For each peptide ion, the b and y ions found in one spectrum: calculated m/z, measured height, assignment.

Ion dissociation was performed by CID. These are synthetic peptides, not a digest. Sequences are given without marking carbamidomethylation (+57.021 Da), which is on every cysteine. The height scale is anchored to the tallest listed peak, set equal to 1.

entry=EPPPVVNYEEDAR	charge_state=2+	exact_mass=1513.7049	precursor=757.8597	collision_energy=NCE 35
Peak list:
246.156 ; intensité 0.03 [y2]
361.183 ; intensité 0.02 [y3]
490.226 ; intensité 0.03 [y4]
619.268 ; intensité 0.06 [y5]
644.812 ; intensité 1.00 [y11++]
693.338 ; intensité 0.01 [y12++]
782.332 ; intensité 0.11 [y6]
896.374 ; intensité 0.35 [y7]
995.443 ; intensité 0.24 [y8]
1191.564 ; intensité 0.04 [y10]
1269.563 ; intensité 0.02 [b11]
1288.617 ; intensité 0.03 [y11]

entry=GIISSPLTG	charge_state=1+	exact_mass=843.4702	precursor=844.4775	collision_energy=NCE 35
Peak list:
284.197 ; intensité 0.01 [b3]
371.229 ; intensité 0.01 [b4]
387.224 ; intensité 1.00 [y4]
458.261 ; intensité 0.07 [b5]
474.256 ; intensité 0.15 [y5]
555.314 ; intensité 0.05 [b6]
561.288 ; intensité 0.18 [y6]
668.398 ; intensité 0.18 [b7]
674.372 ; intensité 0.15 [y7]
769.445 ; intensité 0.70 [b8]
787.456 ; intensité 0.02 [y8]

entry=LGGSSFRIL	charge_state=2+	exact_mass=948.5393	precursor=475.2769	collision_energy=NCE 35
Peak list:
171.113 ; intensité 0.11 [b2]
228.134 ; intensité 0.08 [b3]
245.186 ; intensité 0.11 [y2]
315.166 ; intensité 0.09 [b4]
318.197 ; intensité 0.02 [y5++]
353.188 ; intensité 0.06 [b7++]
361.713 ; intensité 0.04 [y6++]
390.224 ; intensité 0.07 [y7++]
401.287 ; intensité 0.67 [y3]
402.198 ; intensité 0.25 [b5]
409.730 ; intensité 1.00 [b8++]
418.735 ; intensité 0.11 [y8++]
548.355 ; intensité 0.39 [y4]
549.267 ; intensité 0.16 [b6]
635.388 ; intensité 0.36 [y5]
705.368 ; intensité 0.24 [b7]
722.420 ; intensité 0.18 [y6]
779.441 ; intensité 0.32 [y7]
818.452 ; intensité 0.26 [b8]
836.462 ; intensité 0.23 [y8]

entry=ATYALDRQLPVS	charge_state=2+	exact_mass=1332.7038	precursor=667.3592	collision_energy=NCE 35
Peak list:
302.171 ; intensité 0.33 [y3]
407.193 ; intensité 0.01 [b4]
415.255 ; intensité 0.05 [y4]
516.777 ; intensité 0.04 [b9++]
520.277 ; intensité 0.02 [b5]
543.314 ; intensité 0.02 [y5]
565.304 ; intensité 0.11 [b10++]
581.317 ; intensité 0.03 [y10++]
614.838 ; intensité 0.34 [b11++]
631.841 ; intensité 0.02 [y11++]
635.304 ; intensité 0.03 [b6]
699.415 ; intensité 0.02 [y6]
791.405 ; intensité 0.02 [b7]
814.442 ; intensité 0.04 [y7]
919.463 ; intensité 0.07 [b8]
927.526 ; intensité 0.02 [y8]
998.563 ; intensité 0.02 [y9]
1032.547 ; intensité 1.00 [b9]
1129.600 ; intensité 0.03 [b10]

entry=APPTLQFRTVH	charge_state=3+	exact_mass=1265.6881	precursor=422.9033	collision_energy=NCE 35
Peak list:
169.097 ; intensité 0.04 [b2]
367.198 ; intensité 0.06 [b4]
501.280 ; intensité 0.01 [y8++]
549.806 ; intensité 1.00 [y9++]

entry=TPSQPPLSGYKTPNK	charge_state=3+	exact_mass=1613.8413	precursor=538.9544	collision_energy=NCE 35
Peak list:
199.108 ; intensité 0.10 [b2]
286.140 ; intensité 0.02 [b3]
358.208 ; intensité 0.03 [y3]
375.711 ; intensité 0.01 [y6++]
414.198 ; intensité 0.15 [b4]
447.738 ; intensité 0.05 [y8++]
459.256 ; intensité 0.05 [y4]
504.280 ; intensité 0.02 [y9++]
511.251 ; intensité 0.04 [b5]
552.806 ; intensité 0.04 [y10++]
587.351 ; intensité 0.03 [y5]
601.332 ; intensité 1.00 [y11++]
608.304 ; intensité 0.01 [b6]
629.327 ; intensité 0.01 [b12++]
665.362 ; intensité 0.05 [y12++]
708.878 ; intensité 0.26 [y13++]
721.388 ; intensité 0.03 [b7]
734.875 ; intensité 0.05 [b14++]
750.414 ; intensité 0.02 [y6]
757.404 ; intensité 0.04 [y14++]
807.436 ; intensité 0.03 [y7]
808.420 ; intensité 0.03 [b8]
865.441 ; intensité 0.01 [b9]
894.468 ; intensité 0.04 [y8]
1201.658 ; intensité 0.02 [y11]

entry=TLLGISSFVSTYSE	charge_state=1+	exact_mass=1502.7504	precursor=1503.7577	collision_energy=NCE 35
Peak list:
498.329 ; intensité 0.05 [b5]
672.393 ; intensité 0.07 [b7]
685.304 ; intensité 0.11 [y6]
819.461 ; intensité 0.39 [b8]
832.372 ; intensité 0.18 [y7]
918.529 ; intensité 1.00 [b9]
919.404 ; intensité 0.27 [y8]
1005.562 ; intensité 0.39 [b10]
1006.436 ; intensité 0.27 [y9]
1106.609 ; intensité 0.27 [b11]
1176.542 ; intensité 0.30 [y11]
1269.672 ; intensité 0.89 [b12]
1289.626 ; intensité 0.50 [y12]
1356.705 ; intensité 0.70 [b13]

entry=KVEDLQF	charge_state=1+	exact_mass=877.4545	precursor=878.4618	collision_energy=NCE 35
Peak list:
294.145 ; intensité 0.05 [y2]
357.213 ; intensité 0.25 [b3]
407.229 ; intensité 0.06 [y3]
472.240 ; intensité 0.49 [b4]
522.256 ; intensité 0.02 [y4]
585.324 ; intensité 0.70 [b5]
651.298 ; intensité 0.07 [y5]
713.383 ; intensité 1.00 [b6]
750.367 ; intensité 0.05 [y6]

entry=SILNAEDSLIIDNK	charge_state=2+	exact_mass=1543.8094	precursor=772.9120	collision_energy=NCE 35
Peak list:
261.156 ; intensité 0.19 [y2]
314.207 ; intensité 0.06 [b3]
376.183 ; intensité 0.48 [y3]
428.250 ; intensité 0.08 [b4]
489.267 ; intensité 1.00 [y4]
499.287 ; intensité 0.14 [b5]
559.290 ; intensité 0.01 [y10++]
602.351 ; intensité 0.73 [y5]
616.312 ; intensité 0.05 [y11++]
628.330 ; intensité 0.09 [b6]
672.854 ; intensité 0.98 [y12++]
715.435 ; intensité 0.18 [y6]
729.396 ; intensité 0.03 [y13++]
743.357 ; intensité 0.23 [b7]
802.467 ; intensité 0.29 [y7]
830.389 ; intensité 0.08 [b8]
917.494 ; intensité 0.47 [y8]
943.473 ; intensité 0.35 [b9]
1046.536 ; intensité 0.59 [y9]
1056.557 ; intensité 0.61 [b10]
1117.573 ; intensité 0.35 [y10]
1169.641 ; intensité 0.52 [b11]
1231.616 ; intensité 0.46 [y11]
1284.668 ; intensité 0.23 [b12]
1344.701 ; intensité 0.17 [y12]
1398.711 ; intensité 0.06 [b13]